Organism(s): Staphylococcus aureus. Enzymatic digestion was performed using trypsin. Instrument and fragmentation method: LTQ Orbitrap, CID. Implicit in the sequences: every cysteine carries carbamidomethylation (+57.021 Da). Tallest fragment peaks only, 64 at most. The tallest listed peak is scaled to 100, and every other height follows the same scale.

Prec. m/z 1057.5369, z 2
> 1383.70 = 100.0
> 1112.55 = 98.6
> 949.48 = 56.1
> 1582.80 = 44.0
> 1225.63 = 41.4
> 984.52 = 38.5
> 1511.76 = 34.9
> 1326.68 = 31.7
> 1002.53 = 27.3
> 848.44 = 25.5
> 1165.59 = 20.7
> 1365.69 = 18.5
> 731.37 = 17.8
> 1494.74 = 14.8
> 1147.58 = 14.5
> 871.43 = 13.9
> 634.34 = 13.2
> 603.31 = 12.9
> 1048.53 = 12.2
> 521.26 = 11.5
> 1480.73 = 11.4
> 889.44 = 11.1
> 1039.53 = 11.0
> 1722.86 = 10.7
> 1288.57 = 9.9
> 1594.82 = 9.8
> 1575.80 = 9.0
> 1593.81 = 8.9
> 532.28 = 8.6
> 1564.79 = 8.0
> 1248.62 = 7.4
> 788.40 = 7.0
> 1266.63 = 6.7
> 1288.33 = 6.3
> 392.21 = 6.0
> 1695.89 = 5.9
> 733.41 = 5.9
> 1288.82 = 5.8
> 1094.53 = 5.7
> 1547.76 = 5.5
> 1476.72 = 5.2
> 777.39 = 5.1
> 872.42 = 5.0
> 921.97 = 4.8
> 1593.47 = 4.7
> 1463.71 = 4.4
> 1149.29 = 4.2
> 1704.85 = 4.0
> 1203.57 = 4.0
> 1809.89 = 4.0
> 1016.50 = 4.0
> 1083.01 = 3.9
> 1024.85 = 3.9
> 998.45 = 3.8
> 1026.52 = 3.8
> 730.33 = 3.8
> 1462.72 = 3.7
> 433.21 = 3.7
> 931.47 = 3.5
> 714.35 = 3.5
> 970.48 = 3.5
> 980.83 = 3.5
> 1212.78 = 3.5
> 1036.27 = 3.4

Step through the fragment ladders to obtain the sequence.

A neutral mass of 2113.059 Da follows from the precursor at m/z 1057.5369 with charge 2+.

y ladder (C-terminus first), start = water + proton (19.018):
y? 392.21: +373.19 = a gap that this step does not resolve
y? 521.26: +129.05 = E
y? 634.34: +113.08 = L/I
y? 733.41: +99.07 = V
y? 848.44: +115.03 = D
y? 949.48: +101.04 = T
y? 1112.55: +163.07 = Y
y? 1225.63: +113.08 = L/I
y? 1326.68: +101.05 = T
y? 1383.70: +57.02 = G
y? 1511.76: +128.06 = Q
y? 1582.80: +71.04 = A
y? 1695.89: +113.09 = L/I
Taking the last y ion from MH+ leaves 418.18 = a gap that this step does not resolve

b series, read from the N-terminus, beginning at a proton (1.007):
b? 532.28: +531.27 = a gap that this step does not resolve
b? 603.31: +71.03 = A
b? 731.37: +128.06 = Q
b? 788.40: +57.03 = G
b? 889.44: +101.04 = T
b? 1002.53: +113.09 = L/I
b? 1165.59: +163.06 = Y
b? 1266.63: +101.04 = T
b? 1480.73: +214.10 = possibly D + V
b? 1593.81: +113.08 = L/I
b? 1722.86: +129.05 = E
b? 1809.89: +87.03 = S
From the last b ion up to MH+ less water: 286.17 = a gap that this step does not resolve

The steps fix [418.18]LAQGTLYTDVLES[286.17], where a mass stands for residues that they leave open. Leu and Ile weigh the same, so both are written L.

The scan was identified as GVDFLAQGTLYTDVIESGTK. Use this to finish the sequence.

418.18 Da is GVDF, whose residues add up to 418.185.
286.17 Da is GTK, whose residues add up to 286.164.
Total: 2113.058 Da calculated, 2113.059 Da from the precursor.

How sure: 0.99
Labelled peaks: 392.21 (y4), 521.26 (y5), 532.28 (b5), 603.31 (b6), 634.34 (y6), 714.35 (b7-NH3), 731.37 (b7), 733.41 (y7), 788.40 (b8), 848.44 (y8), 871.43 (b9-H2O), 872.42 (b9-NH3), 889.44 (b9), 921.97 (y17++), 931.47 (y9-H2O), 949.48 (y9), 970.48 (y18-H2O++), 984.52 (b10-H2O), 1002.53 (b10), 1048.53 (parent-H2O++), 1094.53 (y10-H2O), 1112.55 (y10), 1147.58 (b11-H2O), 1165.59 (b11), 1225.63 (y11), 1248.62 (b12-H2O), 1266.63 (b12), 1326.68 (y12), 1365.69 (y13-H2O), 1383.70 (y13), 1462.72 (b14-H2O), 1463.71 (b14-NH3), 1480.73 (b14), 1494.74 (y14-NH3), 1511.76 (y14), 1564.79 (y15-H2O), 1575.80 (b15-H2O), 1582.80 (y15), 1593.81 (b15), 1594.82 (b15 isotope), 1695.89 (y16), 1704.85 (b16-H2O), 1722.86 (b16), 1809.89 (b17)